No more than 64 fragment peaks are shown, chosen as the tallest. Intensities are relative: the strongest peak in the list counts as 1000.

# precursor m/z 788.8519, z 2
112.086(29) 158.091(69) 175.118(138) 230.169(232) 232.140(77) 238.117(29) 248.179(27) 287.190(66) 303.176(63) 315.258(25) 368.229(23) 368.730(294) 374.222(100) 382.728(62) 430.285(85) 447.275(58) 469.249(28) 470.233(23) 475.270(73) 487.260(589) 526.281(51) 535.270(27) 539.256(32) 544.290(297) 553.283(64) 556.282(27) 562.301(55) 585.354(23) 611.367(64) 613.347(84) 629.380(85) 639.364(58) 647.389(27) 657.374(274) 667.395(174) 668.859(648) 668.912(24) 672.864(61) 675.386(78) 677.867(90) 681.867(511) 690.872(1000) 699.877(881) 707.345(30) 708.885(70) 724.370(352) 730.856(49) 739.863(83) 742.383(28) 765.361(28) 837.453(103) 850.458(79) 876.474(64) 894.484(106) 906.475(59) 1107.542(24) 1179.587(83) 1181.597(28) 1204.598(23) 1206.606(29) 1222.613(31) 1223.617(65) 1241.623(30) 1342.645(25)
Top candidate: [TMT6plex]-GSTS[Phospho]LPAS[Phospho]PSAGR
ID confidence: 95%
PTMs: a TMT 6/10/11-plex tag on the N-terminus, phosphorylation on S4 and phosphorylation on S8; Mass error: -0.4 ppm; Intensity explained: 33%; Backbone bonds with an ion: 7 of 12; Species: Chlamydomonas reinhardtii; Measured neutral mass: 1575.689 Da; Residues the ladder does not order: S4-S8, P9-S10
Peaks accounted for: imm(R-NH3) at 112.086 | y1-NH3 at 158.091 | y1 at 175.118 | cleaved tag at 230.169 | y2 at 232.140 | b1 at 287.190 | y3 at 303.176 | b2 at 374.222 | a3 at 447.275 | y5-H2O at 469.249 | y5-NH3 at 470.233 | b3 at 475.270 | y5 at 487.260 | b4-H3PO4 at 544.290 | y6-H3PO4 at 556.282 | b5-H3PO4 at 657.374 | y8-H3PO4 at 724.370 | precursor-H3PO4++ at 739.863 | y9-H3PO4 at 837.453

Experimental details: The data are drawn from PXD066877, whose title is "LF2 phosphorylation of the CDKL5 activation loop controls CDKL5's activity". The sample under study is from Chlamydomonas reinhardtii. The protease used was trypsin. Spectra were acquired by HCD fragmentation.